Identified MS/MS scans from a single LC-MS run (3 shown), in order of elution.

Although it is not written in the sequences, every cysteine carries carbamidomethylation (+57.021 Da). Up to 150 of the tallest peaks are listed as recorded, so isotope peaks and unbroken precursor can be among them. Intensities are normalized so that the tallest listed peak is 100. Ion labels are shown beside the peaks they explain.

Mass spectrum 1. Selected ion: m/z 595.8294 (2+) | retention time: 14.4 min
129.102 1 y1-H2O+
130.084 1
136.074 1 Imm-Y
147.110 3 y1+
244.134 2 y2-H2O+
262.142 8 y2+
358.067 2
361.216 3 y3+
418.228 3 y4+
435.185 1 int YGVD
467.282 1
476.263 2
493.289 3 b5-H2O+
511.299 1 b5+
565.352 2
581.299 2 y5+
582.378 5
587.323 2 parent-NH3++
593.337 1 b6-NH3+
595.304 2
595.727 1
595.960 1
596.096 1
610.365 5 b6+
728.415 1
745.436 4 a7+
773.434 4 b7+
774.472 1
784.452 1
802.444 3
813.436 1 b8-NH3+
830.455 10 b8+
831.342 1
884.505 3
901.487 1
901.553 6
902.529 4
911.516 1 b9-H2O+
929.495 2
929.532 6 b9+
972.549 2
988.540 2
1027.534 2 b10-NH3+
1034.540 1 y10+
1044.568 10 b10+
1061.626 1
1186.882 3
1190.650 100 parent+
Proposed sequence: RGPVTVYGVDK
Reliability: 0.99
Not ruled out: none in contention
Precursor error: -1.1 ppm | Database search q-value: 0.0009

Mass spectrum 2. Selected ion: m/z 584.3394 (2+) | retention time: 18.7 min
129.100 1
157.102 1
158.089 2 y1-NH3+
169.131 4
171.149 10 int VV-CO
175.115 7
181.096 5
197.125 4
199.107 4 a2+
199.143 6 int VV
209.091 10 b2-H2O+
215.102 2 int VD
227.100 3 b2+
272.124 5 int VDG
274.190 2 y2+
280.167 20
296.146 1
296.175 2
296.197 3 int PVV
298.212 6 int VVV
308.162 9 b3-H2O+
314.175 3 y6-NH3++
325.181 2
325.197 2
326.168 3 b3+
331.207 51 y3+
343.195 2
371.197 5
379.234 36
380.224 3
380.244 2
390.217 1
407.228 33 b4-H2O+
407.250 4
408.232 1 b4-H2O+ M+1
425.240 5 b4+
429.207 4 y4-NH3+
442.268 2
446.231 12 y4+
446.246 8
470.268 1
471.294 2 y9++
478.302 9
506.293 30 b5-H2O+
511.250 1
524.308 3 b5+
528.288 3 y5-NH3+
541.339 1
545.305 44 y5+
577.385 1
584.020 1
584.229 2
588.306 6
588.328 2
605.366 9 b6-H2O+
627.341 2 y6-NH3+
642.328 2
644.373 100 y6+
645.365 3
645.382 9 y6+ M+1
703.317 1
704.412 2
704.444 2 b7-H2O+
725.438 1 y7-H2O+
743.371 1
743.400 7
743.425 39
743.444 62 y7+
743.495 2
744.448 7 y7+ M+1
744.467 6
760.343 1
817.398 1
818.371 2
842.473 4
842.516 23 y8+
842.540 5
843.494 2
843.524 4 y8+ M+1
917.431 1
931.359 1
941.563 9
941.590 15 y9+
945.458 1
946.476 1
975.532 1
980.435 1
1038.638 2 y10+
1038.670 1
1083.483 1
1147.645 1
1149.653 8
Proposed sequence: EPVVVVVDGVR
Reliability: 0.99
Not ruled out: none in contention
Precursor error: -1.4 ppm | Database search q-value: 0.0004

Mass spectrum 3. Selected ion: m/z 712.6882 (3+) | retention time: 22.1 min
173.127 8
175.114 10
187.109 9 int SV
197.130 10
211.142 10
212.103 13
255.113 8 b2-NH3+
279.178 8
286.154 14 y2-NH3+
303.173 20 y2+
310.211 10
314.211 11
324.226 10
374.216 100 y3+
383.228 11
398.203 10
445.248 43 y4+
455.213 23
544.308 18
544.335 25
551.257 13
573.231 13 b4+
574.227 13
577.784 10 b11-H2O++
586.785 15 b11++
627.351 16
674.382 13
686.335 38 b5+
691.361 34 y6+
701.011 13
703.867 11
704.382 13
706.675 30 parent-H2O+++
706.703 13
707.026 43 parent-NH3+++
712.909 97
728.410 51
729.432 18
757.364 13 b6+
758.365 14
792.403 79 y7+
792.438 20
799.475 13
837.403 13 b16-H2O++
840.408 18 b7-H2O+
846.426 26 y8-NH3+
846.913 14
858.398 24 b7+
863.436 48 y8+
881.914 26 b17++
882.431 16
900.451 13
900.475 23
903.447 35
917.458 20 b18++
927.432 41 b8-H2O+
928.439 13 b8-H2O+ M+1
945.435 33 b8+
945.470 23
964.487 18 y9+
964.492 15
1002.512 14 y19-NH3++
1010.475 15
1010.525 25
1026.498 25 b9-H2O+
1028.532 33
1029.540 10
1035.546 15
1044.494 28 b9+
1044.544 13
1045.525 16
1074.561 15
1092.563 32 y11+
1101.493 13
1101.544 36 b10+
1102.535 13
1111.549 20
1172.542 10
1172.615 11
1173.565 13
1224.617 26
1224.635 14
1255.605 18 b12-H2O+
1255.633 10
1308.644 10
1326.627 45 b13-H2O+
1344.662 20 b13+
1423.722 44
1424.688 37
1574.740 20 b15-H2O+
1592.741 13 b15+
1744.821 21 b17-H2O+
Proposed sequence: DRWDLATSVGATATM[Oxidation]VAAQR
Reliability: 0.99
Not ruled out: none in contention
Precursor error: -0.1 ppm | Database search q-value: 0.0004

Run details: The proteins were cleaved with trypsin. Run on TripleTOF 5600.